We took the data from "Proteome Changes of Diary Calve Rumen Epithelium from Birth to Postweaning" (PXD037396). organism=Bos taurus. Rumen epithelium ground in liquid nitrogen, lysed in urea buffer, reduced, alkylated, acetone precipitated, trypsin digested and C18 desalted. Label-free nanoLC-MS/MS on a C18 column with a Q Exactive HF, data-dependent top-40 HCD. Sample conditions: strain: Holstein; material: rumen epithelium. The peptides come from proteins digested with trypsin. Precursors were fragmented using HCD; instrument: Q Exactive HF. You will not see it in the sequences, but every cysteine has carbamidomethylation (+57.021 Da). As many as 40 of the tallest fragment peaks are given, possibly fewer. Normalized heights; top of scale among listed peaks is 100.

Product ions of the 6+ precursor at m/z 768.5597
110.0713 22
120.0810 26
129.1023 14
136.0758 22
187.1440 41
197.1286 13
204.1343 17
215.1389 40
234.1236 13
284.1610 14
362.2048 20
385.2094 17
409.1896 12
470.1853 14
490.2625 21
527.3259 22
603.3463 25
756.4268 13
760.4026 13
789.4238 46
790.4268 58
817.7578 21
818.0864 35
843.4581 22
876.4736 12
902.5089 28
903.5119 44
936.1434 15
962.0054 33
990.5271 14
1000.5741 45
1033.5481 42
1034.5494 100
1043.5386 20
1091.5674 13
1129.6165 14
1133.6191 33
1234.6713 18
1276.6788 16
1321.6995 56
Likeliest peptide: RLSGILECGRPQEVLVDYHIDPADAKPDQEITFSYYLIGK
How sure: 0.60
Close rivals: something else (confidence 0.40)
Neutral mass: 4605.315 Da
Fragment assignments:
| m/z | ion |
|---|---|
| 818.09 | b21+++ isotope |
| 962.01 | b17++ |
| 120.08 | imm. F |
| 110.07 | imm. H |
| 136.08 | imm. Y |
| 843.46 | y7+ |
| 527.33 | b5+ |
| 817.76 | b21+++ |
| 362.20 | internal ITF |
| 1043.54 | b18++ |
| 204.13 | y2+ |
| 129.10 | y1-H2O+ |
| 470.19 | internal PDQE |
| 990.53 | y8+ |
| 1091.57 | y9+ |
| 756.43 | y6+ |